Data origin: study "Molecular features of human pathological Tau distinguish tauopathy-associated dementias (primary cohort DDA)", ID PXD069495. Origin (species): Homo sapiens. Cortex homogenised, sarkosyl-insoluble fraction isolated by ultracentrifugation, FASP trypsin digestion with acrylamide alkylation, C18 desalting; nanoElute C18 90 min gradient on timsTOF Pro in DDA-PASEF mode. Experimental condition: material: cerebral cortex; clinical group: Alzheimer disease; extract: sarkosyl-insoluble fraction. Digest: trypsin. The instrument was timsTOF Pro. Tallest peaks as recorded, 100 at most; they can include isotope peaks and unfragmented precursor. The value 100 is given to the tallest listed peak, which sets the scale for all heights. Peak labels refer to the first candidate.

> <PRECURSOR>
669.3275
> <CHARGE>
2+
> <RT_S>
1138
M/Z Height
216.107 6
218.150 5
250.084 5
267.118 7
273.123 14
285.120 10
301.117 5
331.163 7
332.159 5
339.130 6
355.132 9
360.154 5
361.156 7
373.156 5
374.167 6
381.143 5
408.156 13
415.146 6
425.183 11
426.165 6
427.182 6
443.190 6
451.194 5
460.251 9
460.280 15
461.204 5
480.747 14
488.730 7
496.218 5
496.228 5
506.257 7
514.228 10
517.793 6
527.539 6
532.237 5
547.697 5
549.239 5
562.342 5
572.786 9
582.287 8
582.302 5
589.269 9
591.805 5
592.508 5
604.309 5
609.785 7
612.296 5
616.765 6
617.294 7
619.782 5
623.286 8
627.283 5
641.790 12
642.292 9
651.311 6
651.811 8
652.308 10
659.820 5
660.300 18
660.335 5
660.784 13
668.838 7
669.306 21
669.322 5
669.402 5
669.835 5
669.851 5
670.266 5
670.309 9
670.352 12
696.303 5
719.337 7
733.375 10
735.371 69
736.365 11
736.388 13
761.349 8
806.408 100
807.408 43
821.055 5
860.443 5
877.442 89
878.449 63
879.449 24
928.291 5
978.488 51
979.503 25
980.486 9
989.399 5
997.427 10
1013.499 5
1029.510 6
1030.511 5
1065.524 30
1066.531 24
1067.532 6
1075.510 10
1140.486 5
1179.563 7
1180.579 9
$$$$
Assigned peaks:
- 218.150: y2 +AK
- 460.280: y4 +EL
- 735.371: y6 +C[Propionamide]T
- 806.408: y7 +A
- 877.442: y8 +A
- 978.488: y9 +T
- 1065.524: y10 +S
- 1179.563: y11 +N
- 273.123: b3 +SAN
- 360.154: b4 +S
- 461.204: b5 +T
- 532.237: b6 +A
- 480.747: y9-H2O^2+
- 617.294: y12-NH3^2+
- 443.190: b5-H2O
- 514.228: b6-H2O
- 989.399: b10-H2O
- 332.159: a4
- 669.322: precursor^2+
- 331.163: internal STAA
- 374.167: internal ANST
- 807.408: y7 iso1
- 878.449: y8 iso1
- 879.449: y8 iso2
- 1066.531: y10 iso1
- 1067.532: y10 iso2
Ranked matches:
- SANSTAAC[Propionamide]TELAK (99%)
PTMs: propionamide on C8
Formula: C53H92N16O22S
Calculated mass: 1336.6293 Da
Error: +8.3 ppm
Explained intensity: 52%
Bond coverage: 8 of 12
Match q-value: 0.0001
Protein: Phosphoribosyl pyrophosphate synthase-associated protein 1 (PRPSAP1, Q14558)
Location: 12-24